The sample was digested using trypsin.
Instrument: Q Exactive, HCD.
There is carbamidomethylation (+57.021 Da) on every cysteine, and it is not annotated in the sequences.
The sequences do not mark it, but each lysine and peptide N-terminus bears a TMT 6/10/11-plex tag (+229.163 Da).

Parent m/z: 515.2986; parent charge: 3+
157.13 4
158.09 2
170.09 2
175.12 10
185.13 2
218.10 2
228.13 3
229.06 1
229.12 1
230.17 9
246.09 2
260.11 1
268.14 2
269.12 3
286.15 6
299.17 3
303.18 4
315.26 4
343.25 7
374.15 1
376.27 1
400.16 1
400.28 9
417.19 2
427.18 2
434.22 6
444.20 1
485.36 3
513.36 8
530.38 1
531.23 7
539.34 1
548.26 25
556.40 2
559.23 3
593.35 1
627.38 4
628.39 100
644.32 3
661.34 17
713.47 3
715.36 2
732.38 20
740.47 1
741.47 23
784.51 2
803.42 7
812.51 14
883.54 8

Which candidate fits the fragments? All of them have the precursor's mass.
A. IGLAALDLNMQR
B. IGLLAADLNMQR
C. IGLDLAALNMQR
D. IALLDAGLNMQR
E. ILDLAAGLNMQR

Chosen: C (IGLDLAALNMQR). Tally of matched b and y ions: 9 for A, 9 for B, 14 for C, 7 for D and 7 for E.

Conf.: firm
Peaks accounted for: 628.39 (b(4)); 548.26 (y(4)); 741.47 (b(5)); 732.38 (y(6)); 661.34 (y(5)); 812.51 (b(6)); 175.12 (y(1)); 230.17 (intact tag); 400.28 (b(2)); 513.36 (b(3)); 883.54 (b(7)); 803.42 (y(7)); 531.23 (y(4)-17); 343.25 (b(1)); 434.22 (y(3)); 286.15 (y(2)-17); 157.13 (internal LA-28); 315.26 (a(1)); 303.18 (y(2)); 713.47 (a(5)); 228.13 (internal LN); 299.17 (internal ALN); 485.36 (a(3)); 644.32 (y(5)-17); 158.09 (y(1)-17); 185.13 (internal LA); 715.36 (y(6)-17); 417.19 (y(3)-17); 246.09 (internal NM); 218.10 (internal NM-28); 784.51 (a(6)); 260.11 (internal MQ); 374.15 (internal NMQ); 229.12 (internal LD)